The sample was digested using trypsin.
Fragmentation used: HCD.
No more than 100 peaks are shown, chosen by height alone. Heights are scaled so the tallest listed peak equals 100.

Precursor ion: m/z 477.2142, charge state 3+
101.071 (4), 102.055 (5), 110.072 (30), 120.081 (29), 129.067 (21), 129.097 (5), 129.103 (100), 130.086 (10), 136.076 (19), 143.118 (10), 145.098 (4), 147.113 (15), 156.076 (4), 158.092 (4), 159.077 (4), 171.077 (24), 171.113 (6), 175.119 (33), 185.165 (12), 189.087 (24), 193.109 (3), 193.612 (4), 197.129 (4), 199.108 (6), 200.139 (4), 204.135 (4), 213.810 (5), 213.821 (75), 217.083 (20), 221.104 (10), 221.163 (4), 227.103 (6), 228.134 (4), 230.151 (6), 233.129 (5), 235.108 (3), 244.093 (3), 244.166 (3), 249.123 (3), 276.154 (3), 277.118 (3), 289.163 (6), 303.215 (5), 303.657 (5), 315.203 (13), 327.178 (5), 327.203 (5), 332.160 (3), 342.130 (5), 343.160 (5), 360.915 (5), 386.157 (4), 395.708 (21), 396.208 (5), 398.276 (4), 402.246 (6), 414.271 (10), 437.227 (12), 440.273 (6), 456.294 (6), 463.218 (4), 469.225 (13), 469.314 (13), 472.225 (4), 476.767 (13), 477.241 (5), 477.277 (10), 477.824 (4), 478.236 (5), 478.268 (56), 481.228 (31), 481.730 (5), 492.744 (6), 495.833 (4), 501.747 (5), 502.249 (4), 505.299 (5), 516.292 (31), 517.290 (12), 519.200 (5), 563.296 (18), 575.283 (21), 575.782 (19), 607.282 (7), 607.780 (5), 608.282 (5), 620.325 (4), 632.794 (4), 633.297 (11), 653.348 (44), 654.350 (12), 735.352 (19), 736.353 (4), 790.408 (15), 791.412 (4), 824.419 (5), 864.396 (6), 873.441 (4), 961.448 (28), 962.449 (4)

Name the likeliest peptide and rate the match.
- TDFEM[Oxidation]HHNINR 0.99

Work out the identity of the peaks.
175.119 [y1], 289.163 [y2], 402.246 [y3], 516.292 [y4], 653.348 [y5], 327.178 [y5(2+)], 790.408 [y6], 395.708 [y6(2+)], 469.225 [y7(2+)], 607.282 [y9(2+)], 217.083 [b2], 158.092 [y1-17], 873.441 [y7-64], 437.227 [y7-64(2+)], 575.283 [y9-64(2+)], 189.087 [a2], 102.055 [imm(E)], 110.072 [imm(H)], 120.081 [imm(F)], 396.208 [y6(2+)+i], 517.290 [y4+i], 575.782 [y9-64(2+)+i], 607.780 [y9(2+)+i], 608.282 [y9(2+)+2i], 654.350 [y5+i], 791.412 [y6+i]
Likely co-fragmented peptide: AKGLVPEDDTKEK, charge 3, m/z 477.26; its peaks: 147.113 [y1], 200.139 [b2], 276.154 [y2], 469.314 [b5], 505.299 [y4], 620.325 [y5], 735.352 [y6], 864.396 [y7], 961.448 [y8]